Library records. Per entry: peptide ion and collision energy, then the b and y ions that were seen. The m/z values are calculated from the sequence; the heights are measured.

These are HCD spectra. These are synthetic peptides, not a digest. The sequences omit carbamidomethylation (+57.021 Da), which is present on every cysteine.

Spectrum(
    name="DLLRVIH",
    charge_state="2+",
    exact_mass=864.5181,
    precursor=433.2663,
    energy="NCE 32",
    peaks=[(156.077, 10000, "y1"), (229.118, 900, "b2"), (249.655, 200, "b4^2"), (269.161, 600, "y2"), (299.190, 100, "b5^2"), (319.211, 400, "y5^2"), (342.202, 200, "b3"), (368.229, 200, "y3"), (375.753, 1899, "y6^2"), (498.303, 3201, "b4"), (524.330, 1000, "y4"), (597.372, 3799, "b5"), (637.414, 3201, "y5"), (710.456, 3999, "b6"), (750.498, 200, "y6")]
)

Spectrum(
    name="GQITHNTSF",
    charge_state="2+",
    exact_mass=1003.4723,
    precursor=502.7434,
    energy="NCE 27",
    peaks=[(166.086, 10000, "y1"), (186.087, 8501, "b2"), (253.118, 4299, "y2"), (299.171, 900, "b3"), (376.688, 900, "b7^2"), (400.219, 400, "b4"), (420.204, 500, "b8^2"), (468.209, 300, "y4"), (537.278, 600, "b5"), (605.268, 1400, "y5"), (651.321, 1300, "b6"), (706.315, 3899, "y6"), (752.369, 3899, "b7"), (819.400, 7202, "y7"), (839.401, 5400, "b8")]
)

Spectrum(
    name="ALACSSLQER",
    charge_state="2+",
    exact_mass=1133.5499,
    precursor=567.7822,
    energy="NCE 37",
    peaks=[(175.119, 3101, "y1"), (185.128, 8501, "b2"), (256.166, 1300, "b3"), (304.162, 1000, "y2"), (416.196, 200, "b4"), (432.220, 1600, "y3"), (440.203, 500, "y7^2"), (545.304, 1300, "y4"), (632.336, 4099, "y5"), (719.368, 10000, "y6"), (879.399, 6499, "y7"), (950.436, 8599, "y8")]
)

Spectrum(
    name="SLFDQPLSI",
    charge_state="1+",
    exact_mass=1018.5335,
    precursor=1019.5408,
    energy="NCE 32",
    peaks=[(132.102, 300, "y1"), (201.123, 7798, "b2"), (219.134, 2800, "y2"), (332.218, 1000, "y3"), (348.192, 2700, "b3"), (429.271, 10000, "y4"), (463.219, 2900, "b4"), (557.329, 300, "y5"), (591.277, 1500, "b5"), (688.330, 1000, "b6"), (801.414, 400, "b7")]
)

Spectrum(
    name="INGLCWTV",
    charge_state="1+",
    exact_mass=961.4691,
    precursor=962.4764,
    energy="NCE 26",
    peaks=[(285.156, 7202, "b3"), (398.240, 4199, "b4"), (405.213, 2400, "y3"), (558.270, 5801, "b5"), (565.244, 10000, "y4"), (744.350, 9502, "b6"), (845.397, 8701, "b7")]
)

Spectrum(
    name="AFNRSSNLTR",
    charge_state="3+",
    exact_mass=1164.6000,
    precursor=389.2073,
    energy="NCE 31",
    peaks=[(175.119, 1300, "y1"), (219.113, 400, "b2"), (276.167, 1000, "y2"), (389.251, 1000, "y3"), (417.233, 500, "y7^2"), (474.254, 10000, "y8^2"), (503.294, 600, "y4"), (547.789, 6099, "y9^2"), (590.326, 400, "y5"), (663.321, 200, "b6"), (677.358, 700, "y6"), (777.364, 200, "b7")]
)

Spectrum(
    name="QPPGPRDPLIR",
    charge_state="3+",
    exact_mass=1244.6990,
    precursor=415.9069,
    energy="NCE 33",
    peaks=[(175.119, 2000, "y1"), (249.674, 200, "y4^2"), (288.203, 400, "y2"), (401.287, 200, "y3"), (433.764, 800, "y7^2"), (462.275, 2600, "y8^2"), (498.340, 6401, "y4"), (510.801, 10000, "y9^2"), (559.327, 400, "y10^2"), (613.367, 200, "y5")]
)

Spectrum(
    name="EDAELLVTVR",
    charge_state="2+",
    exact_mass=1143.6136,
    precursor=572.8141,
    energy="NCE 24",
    peaks=[(175.119, 800, "y1"), (245.077, 1801, "b2"), (274.187, 800, "y2"), (316.114, 1500, "b3"), (350.739, 200, "y6^2"), (375.235, 6499, "y3"), (415.261, 100, "y7^2"), (445.157, 1700, "b4"), (450.779, 200, "y8^2"), (474.303, 8799, "y4"), (558.241, 1300, "b5"), (587.388, 10000, "y5"), (671.325, 800, "b6"), (700.472, 6001, "y6"), (770.393, 300, "b7"), (829.514, 1899, "y7"), (900.551, 1899, "y8"), (1015.578, 200, "y9")]
)

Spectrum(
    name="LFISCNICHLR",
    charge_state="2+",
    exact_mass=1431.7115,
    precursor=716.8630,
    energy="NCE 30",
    peaks=[(175.119, 2100, "y1"), (261.160, 7402, "b2"), (288.203, 500, "y2"), (374.244, 400, "b3"), (425.262, 800, "y3"), (486.729, 500, "y7^2"), (530.245, 3201, "y8^2"), (585.293, 3101, "y4"), (586.787, 5498, "y9^2"), (660.321, 1700, "y10^2"), (698.377, 1899, "y5"), (812.420, 2900, "y6"), (972.450, 2900, "y7"), (1059.482, 10000, "y8"), (1172.566, 4500, "y9")]
)

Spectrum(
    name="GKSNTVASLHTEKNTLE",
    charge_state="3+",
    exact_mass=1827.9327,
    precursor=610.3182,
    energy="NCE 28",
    peaks=[(148.060, 3967, "y1"), (186.124, 8413, "b2"), (261.145, 2063, "y2"), (273.156, 1111, "b3"), (362.192, 159, "y3"), (387.199, 635, "b4"), (476.235, 476, "y4"), (486.243, 2698, "y8^2"), (488.246, 635, "b5"), (498.267, 2698, "b10^2"), (542.785, 317, "y9^2"), (548.791, 952, "b11^2"), (586.301, 952, "y10^2"), (587.315, 635, "b6"), (613.312, 1270, "b12^2"), (621.820, 1904, "y11^2"), (658.352, 476, "b7"), (671.354, 1587, "y12^2"), (677.360, 793, "b13^2"), (721.878, 1904, "y13^2"), (733.373, 1111, "y6"), (734.381, 952, "b14^2"), (745.384, 793, "b8"), (778.899, 2063, "y14^2"), (784.905, 1904, "b15^2"), (822.415, 10000, "y15^2"), (834.420, 3174, "y7"), (841.447, 1587, "b16^2"), (858.468, 1111, "b9"), (971.479, 1428, "y8"), (1096.575, 159, "b11"), (1171.595, 317, "y10"), (1242.632, 476, "y11")]
)

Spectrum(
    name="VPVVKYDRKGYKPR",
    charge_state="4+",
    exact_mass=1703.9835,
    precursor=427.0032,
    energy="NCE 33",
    peaks=[(175.119, 600, "y1"), (197.128, 3501, "b2"), (272.172, 1500, "y2"), (296.197, 600, "b3"), (302.187, 300, "y7^3"), (310.679, 100, "y5^2"), (394.884, 200, "y9^3"), (400.267, 200, "y3"), (437.582, 1500, "y10^3"), (452.777, 2100, "y7^2"), (470.605, 3101, "y11^3"), (503.628, 3301, "y12^3"), (510.291, 900, "y8^2"), (535.979, 6802, "y13^3"), (591.823, 5698, "y9^2"), (620.352, 400, "y5"), (655.870, 7798, "y10^2"), (705.404, 10000, "y11^2"), (748.446, 400, "y6"), (754.938, 2700, "y12^2")]
)

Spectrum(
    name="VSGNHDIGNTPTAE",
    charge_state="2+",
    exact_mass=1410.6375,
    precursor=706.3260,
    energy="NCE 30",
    peaks=[(187.108, 400, "b2"), (320.145, 300, "y3"), (358.172, 200, "b4"), (417.198, 10000, "y4"), (447.707, 400, "b9^2"), (495.231, 1000, "b5"), (498.231, 1801, "b10^2"), (518.246, 1000, "y5"), (546.757, 1100, "b11^2"), (610.258, 2400, "b6"), (632.799, 200, "b13^2"), (689.310, 500, "y7"), (723.342, 3601, "b7"), (780.363, 1300, "b8"), (894.406, 4299, "b9"), (995.454, 8999, "b10")]
)

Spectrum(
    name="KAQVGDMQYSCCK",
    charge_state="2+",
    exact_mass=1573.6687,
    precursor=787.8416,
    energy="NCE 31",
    peaks=[(147.113, 1000, "y1"), (200.139, 2200, "b2"), (307.143, 3799, "y2"), (328.198, 2100, "b3"), (427.266, 2900, "b4"), (429.711, 300, "b8^2"), (467.174, 2800, "y3"), (484.288, 600, "b5"), (554.206, 5601, "y4"), (554.758, 300, "b10^2"), (599.315, 2300, "b6"), (688.276, 700, "y11^2"), (717.269, 4399, "y5"), (723.794, 400, "y12^2"), (730.355, 900, "b7"), (845.328, 1801, "y6"), (858.414, 1400, "b8"), (976.369, 4299, "y7"), (1021.477, 1100, "b9"), (1091.396, 1801, "y8"), (1108.509, 800, "b10"), (1148.417, 10000, "y9"), (1247.485, 6401, "y10"), (1268.540, 800, "b11"), (1375.544, 1500, "y11"), (1428.570, 500, "b12"), (1446.581, 3799, "y12")]
)